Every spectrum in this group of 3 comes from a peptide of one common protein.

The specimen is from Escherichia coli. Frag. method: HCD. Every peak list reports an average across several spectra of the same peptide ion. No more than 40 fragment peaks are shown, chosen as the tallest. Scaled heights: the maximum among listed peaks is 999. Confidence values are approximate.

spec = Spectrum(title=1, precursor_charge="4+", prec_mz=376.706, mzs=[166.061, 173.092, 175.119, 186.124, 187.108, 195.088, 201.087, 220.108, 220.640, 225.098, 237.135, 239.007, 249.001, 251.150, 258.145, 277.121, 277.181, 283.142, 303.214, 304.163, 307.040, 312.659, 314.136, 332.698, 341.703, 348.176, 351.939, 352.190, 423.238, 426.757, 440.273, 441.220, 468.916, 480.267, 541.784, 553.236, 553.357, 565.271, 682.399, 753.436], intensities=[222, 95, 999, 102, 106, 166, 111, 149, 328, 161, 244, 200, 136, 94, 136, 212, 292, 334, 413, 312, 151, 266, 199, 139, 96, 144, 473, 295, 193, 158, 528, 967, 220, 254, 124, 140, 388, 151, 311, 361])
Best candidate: VHGKDDVAELHKR
Confidence: 99%
Marked peaks:
- 173.092: internal-AE-CO
- 175.119: y1
- 186.124: internal-GK
- 195.088: internal-HG
- 201.087: internal-AE
- 220.640: y3^2
- 237.135: b2
- 251.150: internal-LH
- 277.181: y4^2
- 303.214: y2
- 332.698: y5-H2O^2
- 341.703: y5^2
- 351.939: y12^4
- 352.190: y12^4 13C
- 426.757: y7^2
- 440.273: y3
- 468.916: y12^3
- 541.784: y9^2
- 553.357: y4
- 682.399: y5
- 753.436: y6

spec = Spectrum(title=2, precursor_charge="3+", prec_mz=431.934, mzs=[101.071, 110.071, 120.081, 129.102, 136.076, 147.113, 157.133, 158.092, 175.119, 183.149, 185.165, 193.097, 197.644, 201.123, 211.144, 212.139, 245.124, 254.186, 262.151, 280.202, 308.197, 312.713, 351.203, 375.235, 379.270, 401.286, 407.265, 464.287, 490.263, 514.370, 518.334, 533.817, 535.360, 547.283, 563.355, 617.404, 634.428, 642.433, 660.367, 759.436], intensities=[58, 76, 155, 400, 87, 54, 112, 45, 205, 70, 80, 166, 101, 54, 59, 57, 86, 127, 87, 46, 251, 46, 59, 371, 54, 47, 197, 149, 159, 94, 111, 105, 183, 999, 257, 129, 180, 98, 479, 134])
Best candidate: VKPPIVIGDISR
Confidence: 98%
Marked peaks:
- 158.092: y1-NH3
- 175.119: y1
- 201.123: internal-IS
- 211.144: b2-NH3
- 245.124: y2-NH3
- 262.151: y2
- 308.197: b3-NH3
- 375.235: y3
- 407.265: internal-PPIV
- 490.263: y4
- 518.334: b5-NH3
- 533.817: y10^2
- 535.360: b5
- 547.283: y5
- 617.404: b6-NH3
- 634.428: b6
- 660.367: y6
- 759.436: y7

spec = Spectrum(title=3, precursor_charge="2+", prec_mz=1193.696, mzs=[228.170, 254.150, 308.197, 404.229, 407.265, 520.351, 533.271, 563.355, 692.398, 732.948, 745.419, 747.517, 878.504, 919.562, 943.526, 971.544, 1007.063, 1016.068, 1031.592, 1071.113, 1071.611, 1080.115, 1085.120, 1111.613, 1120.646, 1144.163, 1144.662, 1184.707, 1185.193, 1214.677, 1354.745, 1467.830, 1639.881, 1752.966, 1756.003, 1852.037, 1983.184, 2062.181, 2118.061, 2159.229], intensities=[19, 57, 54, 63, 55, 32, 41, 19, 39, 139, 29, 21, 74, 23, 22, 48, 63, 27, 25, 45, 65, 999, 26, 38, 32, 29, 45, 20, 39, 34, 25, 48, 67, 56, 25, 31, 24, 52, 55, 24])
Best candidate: VKPPIVIGDISRPAPITVEWAK
Confidence: 99%
Marked peaks:
- 228.170: b2
- 308.197: b3-NH3
- 404.229: y3
- 407.265: internal-PPIV
- 520.351: internal-PPIVI
- 533.271: y4
- 747.517: b7
- 919.562: b9
- 943.526: y8
- 1031.592: y19^2
- 1071.113: y20-H2O^2
- 1071.611: y20-NH3^2
- 1080.115: y20^2
- 1085.120: b20^2
- 1111.613: y10
- 1120.646: b21^2
- 1144.163: y21^2
- 1144.662: y21^2 13C
- 1184.707: prec-H2O^2
- 1185.193: prec-NH3^2
- 1354.745: y12
- 1467.830: y13
- 1639.881: y15
- 1752.966: y16
- 1852.037: y17
- 1983.184: b19
- 2062.181: y19
- 2159.229: y20

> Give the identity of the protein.
5-methyltetrahydropteroyltriglutamate--homocysteine methyltransferase (metE, P25665).

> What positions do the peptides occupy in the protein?
VHGKDDVAELHKR (267-279), VKPPIVIGDISR (517-528), VKPPIVIGDISRPAPITVEWAK (517-538).

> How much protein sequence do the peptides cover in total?
Sequence coverage: 35/753 residues, 5%.